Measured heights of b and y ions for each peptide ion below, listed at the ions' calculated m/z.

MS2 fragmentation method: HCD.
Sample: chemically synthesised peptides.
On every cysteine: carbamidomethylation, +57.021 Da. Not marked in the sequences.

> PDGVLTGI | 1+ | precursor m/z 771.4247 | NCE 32
    peak_mz 132.102 | h 0.02 | id y1+
    peak_mz 189.123 | h 0.05 | id y2+
    peak_mz 213.087 | h 0.16 | id b2+
    peak_mz 270.108 | h 0.68 | id b3+
    peak_mz 290.171 | h 0.09 | id y3+
    peak_mz 369.177 | h 1.00 | id b4+
    peak_mz 403.255 | h 0.06 | id y4+
    peak_mz 482.261 | h 0.36 | id b5+
    peak_mz 583.309 | h 0.15 | id b6+
    peak_mz 640.330 | h 0.08 | id b7+

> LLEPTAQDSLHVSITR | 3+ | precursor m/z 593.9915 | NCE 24
    peak_mz 227.175 | h 0.36 | id b2+
    peak_mz 276.167 | h 0.01 | id y2+
    peak_mz 356.218 | h 0.12 | id b3+
    peak_mz 356.709 | h 0.01 | id y6++
    peak_mz 456.767 | h 0.02 | id y8++
    peak_mz 476.283 | h 0.03 | id y4+
    peak_mz 514.280 | h 0.07 | id y9++
    peak_mz 575.351 | h 0.03 | id y5+
    peak_mz 578.309 | h 0.08 | id y10++
    peak_mz 613.828 | h 0.09 | id y11++
    peak_mz 664.352 | h 0.08 | id y12++
    peak_mz 712.410 | h 0.03 | id y6+
    peak_mz 712.878 | h 1.00 | id y13++
    peak_mz 777.400 | h 0.22 | id y14++
    peak_mz 833.942 | h 0.03 | id y15++
    peak_mz 912.526 | h 0.02 | id y8+
    peak_mz 1027.553 | h 0.02 | id y9+

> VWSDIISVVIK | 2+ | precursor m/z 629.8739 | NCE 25
    peak_mz 147.113 | h 0.02 | id y1+
    peak_mz 260.197 | h 0.02 | id y2+
    peak_mz 286.155 | h 0.44 | id b2+
    peak_mz 359.265 | h 0.03 | id y3+
    peak_mz 373.187 | h 0.05 | id b3+
    peak_mz 458.334 | h 0.02 | id y4+
    peak_mz 488.214 | h 0.04 | id b4+
    peak_mz 545.366 | h 0.08 | id y5+
    peak_mz 580.340 | h 0.11 | id y10++
    peak_mz 601.298 | h 0.04 | id b5+
    peak_mz 658.450 | h 0.16 | id y6+
    peak_mz 714.382 | h 0.03 | id b6+
    peak_mz 771.534 | h 0.06 | id y7+
    peak_mz 886.561 | h 0.13 | id y8+
    peak_mz 973.593 | h 1.00 | id y9+
    peak_mz 1159.672 | h 0.06 | id y10+

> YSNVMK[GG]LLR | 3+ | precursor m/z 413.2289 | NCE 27
    peak_mz 175.119 | h 0.44 | id y1+
    peak_mz 251.103 | h 0.23 | id b2+
    peak_mz 288.203 | h 0.59 | id y2+
    peak_mz 322.216 | h 0.17 | id y4++
    peak_mz 365.146 | h 0.26 | id b3+
    peak_mz 387.736 | h 0.37 | id y5++
    peak_mz 401.287 | h 1.00 | id y3+
    peak_mz 437.271 | h 0.22 | id y6++
    peak_mz 464.214 | h 0.28 | id b4+
    peak_mz 537.808 | h 0.17 | id y8++
    peak_mz 595.254 | h 0.07 | id b5+
    peak_mz 643.425 | h 0.73 | id y4+
    peak_mz 774.465 | h 0.75 | id y5+

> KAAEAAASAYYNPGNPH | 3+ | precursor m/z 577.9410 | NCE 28
    peak_mz 156.077 | h 0.08 | id y1+
    peak_mz 253.130 | h 0.33 | id y2+
    peak_mz 261.127 | h 0.27 | id y5++
    peak_mz 318.148 | h 0.06 | id y6++
    peak_mz 350.685 | h 0.03 | id b8++
    peak_mz 367.172 | h 0.04 | id y3+
    peak_mz 386.203 | h 0.04 | id b9++
    peak_mz 399.680 | h 0.02 | id y7++
    peak_mz 400.219 | h 0.02 | id b4+
    peak_mz 424.194 | h 0.11 | id y4+
    peak_mz 467.735 | h 0.04 | id b10++
    peak_mz 471.256 | h 0.04 | id b5+
    peak_mz 481.212 | h 0.01 | id y8++
    peak_mz 521.247 | h 1.00 | id y5+
    peak_mz 542.293 | h 0.07 | id b6+
    peak_mz 613.330 | h 0.10 | id b7+
    peak_mz 635.290 | h 0.30 | id y6+
    peak_mz 700.362 | h 0.11 | id b8+
    peak_mz 771.400 | h 0.53 | id b9+
    peak_mz 798.353 | h 0.16 | id y7+
    peak_mz 934.463 | h 0.51 | id b10+
    peak_mz 961.416 | h 0.06 | id y8+
    peak_mz 1097.526 | h 0.08 | id b11+
    peak_mz 1211.569 | h 0.04 | id b12+

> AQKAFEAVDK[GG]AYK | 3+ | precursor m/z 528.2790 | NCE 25
    peak_mz 147.113 | h 0.13 | id y1+
    peak_mz 200.103 | h 0.12 | id b2+
    peak_mz 310.176 | h 0.16 | id y2+
    peak_mz 312.179 | h 0.04 | id y4++
    peak_mz 328.198 | h 0.03 | id b3+
    peak_mz 338.177 | h 0.09 | id b6++
    peak_mz 369.693 | h 0.13 | id y5++
    peak_mz 373.695 | h 0.18 | id b7++
    peak_mz 381.213 | h 0.12 | id y3+
    peak_mz 399.235 | h 0.03 | id b4+
    peak_mz 419.227 | h 0.16 | id y6++
    peak_mz 423.229 | h 0.04 | id b8++
    peak_mz 454.745 | h 0.11 | id y7++
    peak_mz 480.743 | h 0.04 | id b9++
    peak_mz 519.267 | h 0.04 | id y8++
    peak_mz 546.303 | h 0.06 | id b5+
    peak_mz 592.801 | h 0.03 | id y9++
    peak_mz 601.812 | h 0.03 | id b10++
    peak_mz 623.351 | h 0.20 | id y4+
    peak_mz 628.320 | h 0.05 | id y10++
    peak_mz 637.330 | h 0.05 | id b11++
    peak_mz 675.346 | h 0.19 | id b6+
    peak_mz 692.367 | h 0.38 | id y11++
    peak_mz 718.862 | h 0.06 | id b12++
    peak_mz 738.378 | h 1.00 | id y5+
    peak_mz 746.383 | h 0.53 | id b7+
    peak_mz 756.396 | h 0.05 | id y12++
    peak_mz 837.446 | h 0.31 | id y6+
    peak_mz 845.452 | h 0.07 | id b8+
    peak_mz 908.484 | h 0.18 | id y7+
    peak_mz 960.479 | h 0.04 | id b9+
    peak_mz 1037.526 | h 0.02 | id y8+

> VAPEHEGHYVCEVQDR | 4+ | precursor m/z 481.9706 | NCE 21
    peak_mz 171.113 | h 0.15 | id b2+
    peak_mz 175.119 | h 0.03 | id y1+
    peak_mz 259.140 | h 0.02 | id y4++
    peak_mz 290.146 | h 0.03 | id y2+
    peak_mz 403.677 | h 0.02 | id y6++
    peak_mz 418.204 | h 0.28 | id y3+
    peak_mz 427.189 | h 0.02 | id b11+++
    peak_mz 429.199 | h 0.01 | id b8++
    peak_mz 470.203 | h 0.05 | id b12+++
    peak_mz 503.226 | h 0.01 | id b13+++
    peak_mz 510.225 | h 0.02 | id y12+++
    peak_mz 510.730 | h 0.03 | id b9++
    peak_mz 517.273 | h 0.05 | id y4+
    peak_mz 560.265 | h 0.02 | id b10++
    peak_mz 585.590 | h 1.00 | id y14+++
    peak_mz 603.272 | h 0.02 | id y9++
    peak_mz 609.269 | h 0.24 | id y15+++
    peak_mz 640.280 | h 0.04 | id b11++
    peak_mz 646.315 | h 0.03 | id y5+
    peak_mz 696.304 | h 0.01 | id y11++
    peak_mz 704.801 | h 0.21 | id b12++
    peak_mz 754.335 | h 0.02 | id b13++
    peak_mz 764.833 | h 0.02 | id y12++
    peak_mz 806.346 | h 0.05 | id y6+